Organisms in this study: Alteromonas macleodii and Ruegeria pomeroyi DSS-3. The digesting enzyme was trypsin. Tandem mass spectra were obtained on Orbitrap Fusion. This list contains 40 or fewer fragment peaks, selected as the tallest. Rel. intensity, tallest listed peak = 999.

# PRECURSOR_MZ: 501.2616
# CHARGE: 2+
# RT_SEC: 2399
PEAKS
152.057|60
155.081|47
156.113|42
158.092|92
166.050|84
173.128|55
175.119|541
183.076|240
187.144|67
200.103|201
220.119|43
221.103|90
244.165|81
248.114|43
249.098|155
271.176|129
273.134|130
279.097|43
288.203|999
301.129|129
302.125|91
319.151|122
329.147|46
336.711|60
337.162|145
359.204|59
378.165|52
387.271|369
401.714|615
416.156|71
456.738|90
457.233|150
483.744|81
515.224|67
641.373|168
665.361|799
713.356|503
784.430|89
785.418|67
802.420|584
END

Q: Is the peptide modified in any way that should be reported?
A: No.

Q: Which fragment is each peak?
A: 158.092 y1-NH3, 175.119 y1, 183.076 b2-NH3, 200.103 b2, 271.176 y2-NH3, 273.134 HY-CO internal, 279.097 YD internal, 288.203 y2, 301.129 HY internal, 319.151 b3-H2O, 337.162 b3, 378.165 YDV internal, 387.271 y3, 401.714 y6^2+, 416.156 HYD internal, 456.738 y7-H2O^2+, 457.233 y7-NH3^2+, 515.224 HYDV internal, 665.361 y5, 802.420 y6

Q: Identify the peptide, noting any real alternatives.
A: AQHYDVIR
How sure: 0.99
Close rivals: none found

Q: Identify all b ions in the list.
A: b2 and b3.

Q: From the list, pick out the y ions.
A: y1, y2, y3, y5 and y6.